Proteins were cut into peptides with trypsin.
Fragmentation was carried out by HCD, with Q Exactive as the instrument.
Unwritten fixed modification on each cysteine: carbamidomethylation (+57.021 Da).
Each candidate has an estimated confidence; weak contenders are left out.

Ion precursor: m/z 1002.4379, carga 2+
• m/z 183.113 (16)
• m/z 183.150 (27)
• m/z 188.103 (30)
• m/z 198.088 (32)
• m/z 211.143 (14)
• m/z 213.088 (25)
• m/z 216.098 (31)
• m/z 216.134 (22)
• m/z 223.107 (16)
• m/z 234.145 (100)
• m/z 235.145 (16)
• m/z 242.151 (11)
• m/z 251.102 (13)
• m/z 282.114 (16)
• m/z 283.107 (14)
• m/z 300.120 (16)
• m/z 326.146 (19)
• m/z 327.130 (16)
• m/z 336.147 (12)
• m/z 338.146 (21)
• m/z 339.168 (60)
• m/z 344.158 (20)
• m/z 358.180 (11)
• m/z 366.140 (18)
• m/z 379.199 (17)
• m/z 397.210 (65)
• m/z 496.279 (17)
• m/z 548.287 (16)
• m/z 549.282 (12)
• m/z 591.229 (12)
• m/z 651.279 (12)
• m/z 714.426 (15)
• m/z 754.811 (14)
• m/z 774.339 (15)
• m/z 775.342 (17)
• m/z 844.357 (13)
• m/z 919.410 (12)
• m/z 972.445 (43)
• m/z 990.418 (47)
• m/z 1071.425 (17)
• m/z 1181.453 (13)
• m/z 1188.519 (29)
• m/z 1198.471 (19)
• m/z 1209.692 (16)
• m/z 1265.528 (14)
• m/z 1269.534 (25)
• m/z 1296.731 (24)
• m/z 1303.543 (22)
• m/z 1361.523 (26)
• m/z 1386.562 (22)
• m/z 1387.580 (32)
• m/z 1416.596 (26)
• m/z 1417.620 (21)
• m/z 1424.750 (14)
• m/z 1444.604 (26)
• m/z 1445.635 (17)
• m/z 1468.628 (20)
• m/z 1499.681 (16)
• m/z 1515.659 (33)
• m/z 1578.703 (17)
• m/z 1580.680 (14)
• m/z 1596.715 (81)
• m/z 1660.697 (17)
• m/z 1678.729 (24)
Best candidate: NTQPIM[+15.9949]DTDGSYFVYSK, carrying a sodium ion in place of a proton (+21.982 Da) at an undetermined site [high]
Annotation:
188.103: a2
198.088: b2-H2O
216.098: b2
216.134: y2-H2O
234.145: y2
326.146: b3-H2O
327.130: b3-NH3
344.158: b3
358.180: internal PIM[+15.9949]
379.199: y3-H2O
397.210: y3
496.279: y4
990.418: b9-CH4SO
1181.453: b11-NH3
1188.519: y10
1198.471: b11
1303.543: y11
1361.523: b12
1444.604: b13-CH4SO
1596.715: y14-CH4SO
1660.697: y14